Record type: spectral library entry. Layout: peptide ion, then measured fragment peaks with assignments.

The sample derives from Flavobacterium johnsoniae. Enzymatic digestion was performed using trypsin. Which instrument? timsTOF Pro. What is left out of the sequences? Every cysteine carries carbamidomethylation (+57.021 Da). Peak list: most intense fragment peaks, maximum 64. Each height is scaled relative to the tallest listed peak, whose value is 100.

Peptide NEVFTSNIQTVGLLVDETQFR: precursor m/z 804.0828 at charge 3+
245.092/7
284.132/8
298.157/8
343.164/20 b3+
344.160/9
351.168/6
386.190/6
438.711/6 y7-H2O++
450.244/8 y3+
462.232/8
470.344/6
487.178/10
488.215/5
490.242/12
518.255/7
527.238/6
532.280/6
551.295/20 y4+
559.268/18
563.285/7
589.313/9 y10++
605.195/7
624.309/7
633.298/6
637.288/6
655.289/9
662.344/7
663.245/6
673.304/6
680.339/19 y5+
712.398/6
729.322/6
747.359/5
760.372/7
765.368/9
774.330/8 b7-H2O+
777.333/14
792.361/20 b7+
795.360/85 y6+
797.369/24
802.385/6
871.565/7
887.486/7
894.426/100 y7+
906.441/6
907.442/9
932.459/7
947.937/7
959.602/7
999.596/8
1007.511/12 y8+
1017.478/9
1048.545/7
1090.520/8
1099.509/9
1145.530/8
1177.622/21 y10+
1179.601/8
1273.628/6 b12-NH3+
1276.664/11
1290.636/9 b12+
1403.740/7 b13+
1451.669/9
1691.849/9
Reliability: almost certain

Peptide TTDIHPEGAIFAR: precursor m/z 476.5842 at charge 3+
201.113/4
251.149/2 int IH
256.092/5
284.115/6
300.121/2 b3-H2O+
338.116/1
348.170/9
355.162/6 int PEGA
366.178/9 int DIH
371.189/2
376.203/3 y3-NH3+
379.672/3
381.173/3
389.860/4
393.227/13 y3+
394.211/2
400.835/3
421.215/4
423.203/3
430.740/10 y8++
439.225/5
449.204/4
456.242/7
490.259/4 y9-H2O++
504.761/5
506.302/3 y4+
527.225/1
537.279/2
545.287/2
547.130/4
555.813/5 y10++
559.298/2
587.298/4
589.334/5
605.305/3
606.665/2
613.321/15 y11++
632.297/5
634.359/29 y6+
663.838/8 y12++
727.447/3
745.395/3 y7-H2O+
763.410/19 y7+
774.408/4
803.368/3
808.385/2
809.497/3
843.445/9 y8-NH3+
860.460/100 y8+
863.474/4
889.355/2
922.433/4 b9+
980.486/1 y9-NH3+
997.141/3
997.521/29 y9+
1013.622/7
1051.529/2
1110.626/5 y10+
Reliability: almost certain

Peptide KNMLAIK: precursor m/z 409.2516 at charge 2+
217.141/11
246.091/28
260.197/30 y2+
273.133/15
283.102/12
285.157/13
292.132/12
297.150/14
300.121/18
315.989/11
316.170/15 int MLA
331.231/39 y3+
341.223/17
348.100/11
352.197/12
354.173/10
359.172/100
370.180/14
374.188/12 b3+
379.209/17
395.174/12
414.182/23
425.231/13
430.215/72 int NMLA
433.216/15
441.182/9
442.184/18
444.320/29 y4+
448.258/13
458.260/11
470.242/20 b4-NH3+
474.305/12
487.272/22 b4+
489.233/33
490.273/15
497.275/19
498.230/10
512.298/14
513.297/37
516.297/19
524.252/10
530.313/31 a5+
541.273/57 b5-NH3+
543.296/19
553.322/11
557.341/13
558.303/69 b5+
575.353/63 y5+
582.374/17
595.365/11
626.370/61
630.280/17
643.400/52
668.345/11
674.400/17
686.359/19
689.403/88 y6+
691.387/29
700.388/11
704.391/13
713.318/16
749.458/18
819.480/15
857.420/10
Reliability: almost certain

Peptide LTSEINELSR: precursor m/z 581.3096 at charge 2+
213.084/3
251.106/4
262.150/4 y2+
284.160/5 b3-H2O+
298.165/7
312.159/4
358.196/4
413.198/8 b4-H2O+
431.202/4
471.767/4
489.954/3
493.786/3
503.300/3
504.312/7
515.748/4
516.269/6
524.259/7
529.763/4
548.327/5
551.740/4
555.263/8
572.303/4 parent-H2O++
573.792/7
601.294/7 y5-NH3+
602.275/3
618.317/46 y5+
628.348/3
629.290/4
632.340/3
687.357/3
692.377/4
703.304/5
714.390/3
717.372/4
731.405/32 y6+
757.354/10
760.410/4
767.362/7
803.321/5
804.381/6
821.380/3
831.367/4
843.427/3 y7-NH3+
851.364/3
860.447/31 y7+
862.452/4
886.431/12
904.514/4
913.443/3
916.352/6
918.317/4
920.408/4
930.464/4 y8-NH3+
932.463/4
947.475/100 y8+
996.476/5
1030.508/8 y9-H2O+
1032.398/3
1048.461/16
1048.529/39 y9+
1118.515/14
1163.504/71
1881.809/10
1893.161/4
Reliability: almost certain